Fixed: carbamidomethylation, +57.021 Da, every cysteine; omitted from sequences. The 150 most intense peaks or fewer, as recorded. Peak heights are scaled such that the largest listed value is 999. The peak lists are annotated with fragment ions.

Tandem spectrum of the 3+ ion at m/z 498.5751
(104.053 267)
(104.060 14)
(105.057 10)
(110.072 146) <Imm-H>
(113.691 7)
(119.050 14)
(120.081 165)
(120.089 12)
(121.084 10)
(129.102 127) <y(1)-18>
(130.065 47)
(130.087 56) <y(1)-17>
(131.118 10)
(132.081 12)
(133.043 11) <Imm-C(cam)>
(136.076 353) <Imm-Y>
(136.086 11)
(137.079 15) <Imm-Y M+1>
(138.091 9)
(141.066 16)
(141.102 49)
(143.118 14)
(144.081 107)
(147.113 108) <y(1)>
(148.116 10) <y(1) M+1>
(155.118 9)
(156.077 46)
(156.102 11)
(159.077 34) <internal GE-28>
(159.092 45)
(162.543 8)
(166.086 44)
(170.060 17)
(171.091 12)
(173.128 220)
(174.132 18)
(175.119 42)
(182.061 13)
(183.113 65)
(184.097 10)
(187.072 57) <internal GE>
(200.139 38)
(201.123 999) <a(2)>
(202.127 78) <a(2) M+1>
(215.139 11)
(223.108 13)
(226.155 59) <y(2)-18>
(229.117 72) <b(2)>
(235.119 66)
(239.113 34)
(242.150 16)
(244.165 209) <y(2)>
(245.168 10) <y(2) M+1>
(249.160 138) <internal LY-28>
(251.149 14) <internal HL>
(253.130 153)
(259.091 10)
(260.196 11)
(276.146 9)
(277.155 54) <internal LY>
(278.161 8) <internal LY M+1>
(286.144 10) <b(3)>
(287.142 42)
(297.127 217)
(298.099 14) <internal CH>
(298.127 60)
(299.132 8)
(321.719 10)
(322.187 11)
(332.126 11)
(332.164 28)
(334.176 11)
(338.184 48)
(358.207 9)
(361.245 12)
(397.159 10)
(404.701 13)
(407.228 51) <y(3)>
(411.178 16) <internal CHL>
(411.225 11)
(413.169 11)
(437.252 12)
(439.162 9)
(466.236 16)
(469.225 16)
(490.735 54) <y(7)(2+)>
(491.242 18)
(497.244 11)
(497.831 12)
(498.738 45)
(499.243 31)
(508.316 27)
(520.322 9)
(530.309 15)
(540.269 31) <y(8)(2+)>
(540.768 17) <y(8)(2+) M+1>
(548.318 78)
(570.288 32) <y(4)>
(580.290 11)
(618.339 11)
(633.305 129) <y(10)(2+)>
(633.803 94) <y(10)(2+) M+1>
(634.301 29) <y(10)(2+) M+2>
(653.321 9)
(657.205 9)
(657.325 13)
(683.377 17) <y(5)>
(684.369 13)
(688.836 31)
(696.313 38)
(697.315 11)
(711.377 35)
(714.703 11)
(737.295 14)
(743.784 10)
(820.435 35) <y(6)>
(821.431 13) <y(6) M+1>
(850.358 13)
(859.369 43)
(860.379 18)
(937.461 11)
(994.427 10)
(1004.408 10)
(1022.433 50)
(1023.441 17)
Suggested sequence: DLGEVCHLYYPK
Probability: 99%
PTMs: only the fixed ones | Precursor mass error: +0.9 ppm | Matched intensity: 52% | Stretches of unproven order: D1-L2

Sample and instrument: The analysed material came from Homo sapiens. The sample: material: peripheral blood mononuclear cell nuclear extract; treatment: none (nuclear proteome); extract: nuclear extract, FASP digest; method: label-free, SAX fractionation; fraction: SAX pH 5. Proteins were digested with trypsin. Note that fragmentation was by HCD.